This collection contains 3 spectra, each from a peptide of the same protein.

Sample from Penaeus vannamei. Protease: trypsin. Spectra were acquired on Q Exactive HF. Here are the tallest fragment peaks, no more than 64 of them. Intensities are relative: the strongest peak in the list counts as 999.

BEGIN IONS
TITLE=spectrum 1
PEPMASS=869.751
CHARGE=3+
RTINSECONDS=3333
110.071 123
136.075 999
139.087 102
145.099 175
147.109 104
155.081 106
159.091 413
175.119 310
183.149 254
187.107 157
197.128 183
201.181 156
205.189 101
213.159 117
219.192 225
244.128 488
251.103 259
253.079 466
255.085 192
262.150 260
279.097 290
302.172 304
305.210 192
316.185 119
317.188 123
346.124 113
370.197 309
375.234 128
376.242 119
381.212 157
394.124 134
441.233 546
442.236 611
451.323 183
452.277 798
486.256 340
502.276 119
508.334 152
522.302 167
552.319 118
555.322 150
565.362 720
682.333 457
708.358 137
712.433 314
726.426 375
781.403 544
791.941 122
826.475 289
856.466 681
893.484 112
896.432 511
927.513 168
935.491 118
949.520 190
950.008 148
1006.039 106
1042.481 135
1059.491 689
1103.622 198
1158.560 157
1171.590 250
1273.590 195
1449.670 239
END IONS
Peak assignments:
| m/z | ion |
|---|---|
| 175.119 | y(1) +R |
| 262.150 | y(2) +S |
| 375.234 | y(3) +I |
| 522.302 | y(4) +F |
| 682.333 | y(5) +C[Carbamidomethyl] |
| 781.403 | y(6) +V |
| 896.432 | y(7) +D |
| 1059.491 | y(8) +Y |
| 1158.560 | y(9) +V |
| 1273.590 | y(10) +D |
| 452.277 | b(1) +[iTRAQ8plex]-F |
| 565.362 | b(2) +I |
| 712.433 | b(3) +F |
| 826.475 | b(4) +N |
| 927.513 | b(5) +T |
| 1171.590 | b(7) +ED |
| 1449.670 | b(9) +YD |
| 251.103 | int DY-CO |
| 279.097 | int DY |
| 346.124 | int TED |
| 394.124 | int DYD |
| 136.075 | immonium Y |
| 305.210 | intact tag |
Interpretation: [iTRAQ8plex]-FIFNTEDYDVYDVC[Carbamidomethyl]FISR
Assignment confidence: 99%

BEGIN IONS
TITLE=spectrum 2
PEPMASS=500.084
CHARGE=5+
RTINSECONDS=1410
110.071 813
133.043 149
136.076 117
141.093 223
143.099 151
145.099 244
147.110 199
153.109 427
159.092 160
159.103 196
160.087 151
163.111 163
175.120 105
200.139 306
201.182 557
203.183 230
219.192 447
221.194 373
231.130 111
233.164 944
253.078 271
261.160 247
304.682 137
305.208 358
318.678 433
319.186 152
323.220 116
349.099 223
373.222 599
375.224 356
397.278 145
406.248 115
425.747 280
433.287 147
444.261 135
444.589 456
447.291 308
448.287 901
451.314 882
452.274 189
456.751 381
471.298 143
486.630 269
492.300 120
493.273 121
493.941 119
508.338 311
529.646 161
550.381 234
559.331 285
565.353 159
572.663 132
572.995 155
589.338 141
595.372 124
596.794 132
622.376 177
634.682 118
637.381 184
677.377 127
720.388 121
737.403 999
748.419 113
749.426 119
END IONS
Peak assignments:
| m/z | ion |
|---|---|
| 451.314 | y(1) +K[iTRAQ8plex] |
| 508.338 | y(2) +G |
| 595.372 | y(3) +S |
| 318.678 | b(3)++ +[iTRAQ8plex]-GHH |
| 749.426 | b(4) +L |
| 375.224 | b(4)++ |
| 456.751 | b(5)++ +Y |
| 486.630 | b(7)+++ +IK[iTRAQ8plex] |
| 529.646 | b(8)+++ +E |
| 572.663 | b(9)+++ +E |
| 634.682 | b(11)+++ +AD |
| 471.298 | a(2) |
| 110.071 | immonium H |
| 136.076 | immonium Y |
| 572.995 | b(9)+++ isotope |
Interpretation: [iTRAQ8plex]-GHHLYIK[iTRAQ8plex]EEADSGK[iTRAQ8plex]
Assignment confidence: 99%

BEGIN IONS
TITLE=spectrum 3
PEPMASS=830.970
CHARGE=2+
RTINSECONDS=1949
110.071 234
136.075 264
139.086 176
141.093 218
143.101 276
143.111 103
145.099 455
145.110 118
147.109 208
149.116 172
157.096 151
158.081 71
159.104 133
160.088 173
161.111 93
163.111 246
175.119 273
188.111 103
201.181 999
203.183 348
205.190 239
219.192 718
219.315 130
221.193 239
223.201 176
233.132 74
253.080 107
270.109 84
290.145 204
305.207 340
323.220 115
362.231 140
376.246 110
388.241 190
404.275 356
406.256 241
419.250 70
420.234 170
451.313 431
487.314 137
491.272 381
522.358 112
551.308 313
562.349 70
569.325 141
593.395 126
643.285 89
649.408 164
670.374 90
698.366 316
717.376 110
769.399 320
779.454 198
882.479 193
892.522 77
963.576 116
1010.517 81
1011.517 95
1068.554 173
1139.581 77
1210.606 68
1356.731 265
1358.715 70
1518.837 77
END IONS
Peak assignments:
| m/z | ion |
|---|---|
| 451.313 | y(1) +K[iTRAQ8plex] |
| 522.358 | y(2) +A |
| 593.395 | y(3) +A |
| 779.454 | y(5) +GE |
| 963.576 | y(7) +AL |
| 406.256 | b(1) +[iTRAQ8plex]-T |
| 569.325 | b(2) +Y |
| 698.366 | b(3) +E |
| 769.399 | b(4) +A |
| 882.479 | b(5) +L |
| 1068.554 | b(7) +GE |
| 1139.581 | b(8) +A |
| 1210.606 | b(9) +A |
| 551.308 | b(2)-H2O |
| 670.374 | a(3) |
| 136.075 | immonium Y |
Interpretation: [iTRAQ8plex]-TYEALGEAAK[iTRAQ8plex]
Assignment confidence: 99%

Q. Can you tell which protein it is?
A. Transmembrane emp24 domain-containing protein (C7M84_005609, A0A3R7M9P9).

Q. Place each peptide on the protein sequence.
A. GHHLYIKEEADSGK (66-79), FIFNTEDYDVYDVCFISR (80-97), TYEALGEAAK (121-130).

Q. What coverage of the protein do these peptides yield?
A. Coverage: 42 of 206 residues, 20%.